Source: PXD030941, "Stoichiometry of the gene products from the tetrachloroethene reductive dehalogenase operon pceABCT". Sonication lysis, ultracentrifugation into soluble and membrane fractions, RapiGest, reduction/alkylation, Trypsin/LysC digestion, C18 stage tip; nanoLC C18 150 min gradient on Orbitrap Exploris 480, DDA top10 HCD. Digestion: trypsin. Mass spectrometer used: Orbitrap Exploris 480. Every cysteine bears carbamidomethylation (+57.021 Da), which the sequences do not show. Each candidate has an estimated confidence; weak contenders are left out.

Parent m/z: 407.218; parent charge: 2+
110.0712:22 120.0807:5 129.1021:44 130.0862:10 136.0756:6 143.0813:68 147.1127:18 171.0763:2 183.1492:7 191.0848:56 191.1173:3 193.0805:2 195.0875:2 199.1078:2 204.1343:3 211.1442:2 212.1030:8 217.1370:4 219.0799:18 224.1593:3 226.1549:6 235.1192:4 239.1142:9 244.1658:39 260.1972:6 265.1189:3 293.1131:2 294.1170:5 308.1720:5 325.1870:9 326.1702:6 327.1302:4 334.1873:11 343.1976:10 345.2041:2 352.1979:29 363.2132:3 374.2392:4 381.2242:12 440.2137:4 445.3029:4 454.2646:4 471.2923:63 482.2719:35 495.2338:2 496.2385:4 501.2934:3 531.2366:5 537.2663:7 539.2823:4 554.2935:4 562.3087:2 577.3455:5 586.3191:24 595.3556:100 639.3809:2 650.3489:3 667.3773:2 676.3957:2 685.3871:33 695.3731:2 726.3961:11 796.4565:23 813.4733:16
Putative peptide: SMITHPK (confidence 0.99)
PTMs: none; Calculated monoisotopic mass: 812.4215 Da; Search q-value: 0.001
Annotated peaks:
110.0712 22 imm H
120.0807 5 unassigned
129.1021 44 y1-H2O
130.0862 10 y1-NH3
136.0756 6 unassigned
143.0813 68 unassigned
147.1127 18 y1
171.0763 2 unassigned
183.1492 7 unassigned
191.0848 56 a2
191.1173 3 unassigned
193.0805 2 unassigned
195.0875 2 unassigned
199.1078 2 unassigned
204.1343 3 unassigned
211.1442 2 unassigned
212.1030 8 unassigned
217.1370 4 unassigned
219.0799 18 b2
224.1593 3 unassigned
226.1549 6 y2-H2O
235.1192 4 unassigned
239.1142 9 unassigned
244.1658 39 y2
260.1972 6 unassigned
265.1189 3 unassigned
293.1131 2 unassigned
294.1170 5 unassigned
308.1720 5 unassigned
325.1870 9 unassigned
326.1702 6 unassigned
327.1302 4 unassigned
334.1873 11 int(ITH-H2O)
343.1976 10 unassigned
345.2041 2 unassigned
352.1979 29 int(ITH)
363.2132 3 y3-H2O
374.2392 4 unassigned
381.2242 12 y3
440.2137 4 unassigned
445.3029 4 unassigned
454.2646 4 unassigned
471.2923 63 unassigned
482.2719 35 y4
495.2338 2 unassigned
496.2385 4 unassigned
501.2934 3 unassigned
531.2366 5 unassigned
537.2663 7 unassigned
539.2823 4 unassigned
554.2935 4 unassigned
562.3087 2 unassigned
577.3455 5 y5-H2O
586.3191 24 unassigned
595.3556 100 y5
639.3809 2 unassigned
650.3489 3 unassigned
667.3773 2 unassigned
676.3957 2 unassigned
685.3871 33 unassigned
695.3731 2 unassigned
726.3961 11 y6
796.4565 23 unassigned
813.4733 16 unassigned